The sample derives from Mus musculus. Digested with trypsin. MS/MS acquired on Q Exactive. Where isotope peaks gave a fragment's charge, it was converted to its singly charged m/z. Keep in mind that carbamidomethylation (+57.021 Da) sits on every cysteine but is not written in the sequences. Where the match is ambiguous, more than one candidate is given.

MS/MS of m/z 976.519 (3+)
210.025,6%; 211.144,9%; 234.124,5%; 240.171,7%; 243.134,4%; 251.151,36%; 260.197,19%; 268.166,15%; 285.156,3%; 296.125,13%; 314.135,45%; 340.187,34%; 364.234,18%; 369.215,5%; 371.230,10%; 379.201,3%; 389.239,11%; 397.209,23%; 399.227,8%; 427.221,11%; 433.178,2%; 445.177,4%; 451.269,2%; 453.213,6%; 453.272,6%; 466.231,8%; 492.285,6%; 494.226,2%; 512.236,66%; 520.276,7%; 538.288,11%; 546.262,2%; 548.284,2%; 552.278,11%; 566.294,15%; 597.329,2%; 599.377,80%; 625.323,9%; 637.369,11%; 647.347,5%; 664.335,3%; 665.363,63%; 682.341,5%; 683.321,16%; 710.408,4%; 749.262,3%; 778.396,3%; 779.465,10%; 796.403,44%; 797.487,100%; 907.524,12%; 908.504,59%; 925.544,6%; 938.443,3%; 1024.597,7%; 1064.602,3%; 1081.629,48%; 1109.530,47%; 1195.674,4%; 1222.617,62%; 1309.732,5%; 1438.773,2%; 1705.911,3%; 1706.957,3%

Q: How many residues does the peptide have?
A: Residues: 27.

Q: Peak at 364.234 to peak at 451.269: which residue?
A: With a residue mass of 87.032, serine (S) matches the gap of 87.035.

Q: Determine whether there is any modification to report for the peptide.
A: No, none to report.

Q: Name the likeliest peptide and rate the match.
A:
* IHISDVMPTDLPGLEDLGVQPTPLELK (99%)

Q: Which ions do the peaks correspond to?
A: 211.14 int(LP), 243.13 int(LE), 251.15 b2, 260.20 y2, 268.17 int(LPG), 285.16 int(GVQ), 296.13 int(PTD-H2O), 314.14 int(PTD), 340.19 int(PLE), 364.23 b3, 371.23 y3-H2O, 389.24 y3, 397.21 int(PGLE), 427.22 int(PTDL), 433.18 int(SDVM), 445.18 int(MPTD), 451.27 b4, 453.21 int(HISD), 453.27 int(PLEL), 512.24 int(PGLED), 538.29 int(PTPLE), 546.26 b10-H2O(2+), 548.28 b5-H2O, 566.29 b5, 599.38 y5, 625.32 int(PGLEDL), 637.37 a6, 647.35 b6-H2O, 665.36 b6, 778.40 b7-H2O, 779.47 y7-H2O, 796.40 b7, 797.49 y7, 907.52 y8-H2O, 908.50 y8-NH3, 925.54 y8, 1024.60 y9, 1064.60 y10-NH3, 1081.63 y10, 1109.53 b10, 1222.62 b11, 1309.73 y12, 1438.77 y13

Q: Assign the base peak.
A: m/z 797.487 corresponds to y7, i.e. the last 7 residues (PTPLELK), charge 1+.

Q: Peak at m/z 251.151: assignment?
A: Identity of m/z 251.151: b2 - the first 2 residues (IH), charge 1+.